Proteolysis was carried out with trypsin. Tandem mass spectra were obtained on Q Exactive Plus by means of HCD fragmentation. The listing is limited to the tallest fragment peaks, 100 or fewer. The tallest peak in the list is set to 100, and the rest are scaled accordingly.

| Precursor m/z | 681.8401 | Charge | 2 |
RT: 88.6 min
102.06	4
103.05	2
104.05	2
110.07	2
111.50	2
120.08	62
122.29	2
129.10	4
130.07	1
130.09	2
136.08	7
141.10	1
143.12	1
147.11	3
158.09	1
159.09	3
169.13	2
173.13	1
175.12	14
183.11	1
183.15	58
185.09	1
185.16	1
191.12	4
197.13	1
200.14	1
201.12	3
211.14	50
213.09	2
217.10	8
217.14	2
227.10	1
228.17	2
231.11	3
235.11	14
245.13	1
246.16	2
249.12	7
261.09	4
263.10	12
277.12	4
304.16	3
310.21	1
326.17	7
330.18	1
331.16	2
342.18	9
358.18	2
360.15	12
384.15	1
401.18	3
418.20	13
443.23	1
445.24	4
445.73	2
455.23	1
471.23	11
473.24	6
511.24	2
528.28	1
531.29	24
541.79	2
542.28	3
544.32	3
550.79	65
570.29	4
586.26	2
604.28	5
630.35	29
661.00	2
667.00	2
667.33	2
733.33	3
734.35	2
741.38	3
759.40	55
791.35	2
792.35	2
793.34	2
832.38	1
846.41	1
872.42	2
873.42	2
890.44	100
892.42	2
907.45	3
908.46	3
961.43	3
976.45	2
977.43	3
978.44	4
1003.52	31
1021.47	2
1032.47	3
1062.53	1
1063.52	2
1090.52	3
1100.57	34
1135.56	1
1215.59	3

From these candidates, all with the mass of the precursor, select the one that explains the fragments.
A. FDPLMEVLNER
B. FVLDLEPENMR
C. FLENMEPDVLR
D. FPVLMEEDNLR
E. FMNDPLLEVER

Option: A; peptide: FDPLMEVLNER. Match counts for b and y ions: 18 for A, 2 for B, 2 for C, 5 for D and 3 for E.

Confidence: 99%
Fragment ions:
m/z 102.06: imm. E
m/z 104.05: imm. M
m/z 120.08: imm. F
m/z 158.09: y(1)-NH3
m/z 175.12: y(1)
m/z 183.15: internal PL-CO
m/z 185.09: internal DP-CO
m/z 211.14: internal PL
m/z 213.09: internal DP
m/z 217.14: internal LM-CO
m/z 235.11: a(2)
m/z 245.13: internal LM
m/z 261.09: internal ME
m/z 263.10: b(2)
m/z 304.16: y(2)
m/z 326.17: internal DPL
m/z 342.18: internal PLM
m/z 360.15: b(3)
m/z 401.18: y(3)-NH3
m/z 418.20: y(3)
m/z 445.24: a(4)
m/z 445.73: y(7)^2
m/z 455.23: b(4)-H2O
m/z 471.23: internal PLME
m/z 473.24: b(4)
m/z 531.29: y(4)
m/z 541.79: y(9)-H2O^2
m/z 542.28: y(9)-NH3^2
m/z 550.79: y(9)^2
m/z 570.29: internal PLMEV
m/z 604.28: b(5)
m/z 630.35: y(5)
m/z 733.33: b(6)
m/z 741.38: y(6)-H2O
m/z 759.40: y(6)
m/z 832.38: b(7)
m/z 872.42: y(7)-H2O
m/z 873.42: y(7)-NH3
m/z 890.44: y(7)
m/z 1003.52: y(8)
m/z 1100.57: y(9)
m/z 1215.59: y(10)